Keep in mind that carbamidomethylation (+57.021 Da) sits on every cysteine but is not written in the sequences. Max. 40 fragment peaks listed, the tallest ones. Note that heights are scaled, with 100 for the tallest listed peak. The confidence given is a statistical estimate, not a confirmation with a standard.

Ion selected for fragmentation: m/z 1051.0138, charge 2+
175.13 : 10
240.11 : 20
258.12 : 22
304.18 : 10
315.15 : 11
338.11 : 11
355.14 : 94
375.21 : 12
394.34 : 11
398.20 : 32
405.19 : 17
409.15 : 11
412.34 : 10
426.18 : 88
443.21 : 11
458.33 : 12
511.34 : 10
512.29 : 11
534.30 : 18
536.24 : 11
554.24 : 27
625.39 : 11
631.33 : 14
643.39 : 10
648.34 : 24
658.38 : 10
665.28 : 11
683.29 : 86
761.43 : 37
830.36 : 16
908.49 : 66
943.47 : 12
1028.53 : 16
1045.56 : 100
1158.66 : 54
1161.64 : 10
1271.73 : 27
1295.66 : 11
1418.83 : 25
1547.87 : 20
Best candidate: (pyro)-QQDAQEFLLHFINMVER, probability 0.99
Modified residues: cyclisation to pyroglutamate on the N-terminus | Molecular formula: C94H141N25O28S | Precursor error: +1.5 ppm | Matched intensity: 82% | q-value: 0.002 | Taxon: Sparus aurata | Order not shown by the fragments: Q1-Q2, M14-V15
Peak identities:
175.13: y1
240.11: b2
304.18: y2
338.11: b3-NH3
355.14: b3
398.20: a4
409.15: b4-NH3
426.18: b4
534.30: y4
536.24: b5-H2O
554.24: b5
631.33: y5-NH3
648.34: y5
665.28: b6-H2O
683.29: b6
761.43: y6
830.36: b7
908.49: y7
943.47: b8
1028.53: y8-NH3 or a9
1045.56: y8
1158.66: y9
1271.73: y10
1418.83: y11
1547.87: y12

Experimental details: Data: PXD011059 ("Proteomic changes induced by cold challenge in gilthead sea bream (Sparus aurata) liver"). Sample organism: Sparus aurata. Liver lysed in urea/thiourea/CHAPS buffer with TissueLyser; filter-aided sample preparation (reduction, alkylation, trypsin); nanoLC (NanoAcquity) coupled to Q-TOF Ultima MS/MS; Sequest-HT in Proteome Discoverer; label-free quantification. Sample details: material: liver (pool of three fish); time: t2 (end of 4-week cold maintenance at 11 °C); medium: experimental feed formulation; setting: recirculating aquaculture system tanks; extract: urea/thiourea/CHAPS protein extract, filter-aided tryptic digest. The protease here was trypsin. MS instrument: Q-Tof Ultima. Fragment m/z values are accurate only to about 0.5.